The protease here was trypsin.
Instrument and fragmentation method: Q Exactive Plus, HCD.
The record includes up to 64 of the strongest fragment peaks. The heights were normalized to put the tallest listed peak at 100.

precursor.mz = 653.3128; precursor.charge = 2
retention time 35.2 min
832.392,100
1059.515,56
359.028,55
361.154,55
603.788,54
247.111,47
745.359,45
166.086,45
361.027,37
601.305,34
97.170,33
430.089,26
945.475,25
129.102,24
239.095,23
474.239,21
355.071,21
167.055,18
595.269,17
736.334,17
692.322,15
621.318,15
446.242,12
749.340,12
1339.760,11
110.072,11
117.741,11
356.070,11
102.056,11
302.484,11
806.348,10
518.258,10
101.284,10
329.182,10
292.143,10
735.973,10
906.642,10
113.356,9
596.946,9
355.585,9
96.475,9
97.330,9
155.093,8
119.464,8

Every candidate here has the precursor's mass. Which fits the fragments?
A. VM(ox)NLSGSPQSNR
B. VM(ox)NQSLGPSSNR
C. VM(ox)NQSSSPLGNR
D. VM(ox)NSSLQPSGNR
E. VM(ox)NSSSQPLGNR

The answer is A. Looking at matched b and y ions, we get 8 for A, 5 for B, 5 for C, 5 for D and 5 for E.

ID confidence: 99%
Fragment annotation: 832.392 [y8], 1059.515 [y10], 361.154 [b3], 247.111 [b2], 745.359 [y7], 601.305 [y5], 945.475 [y9], 474.239 [b4], 595.269 [y11-NH3++], 621.318 [parent-CH4SO++], 446.242 [a4]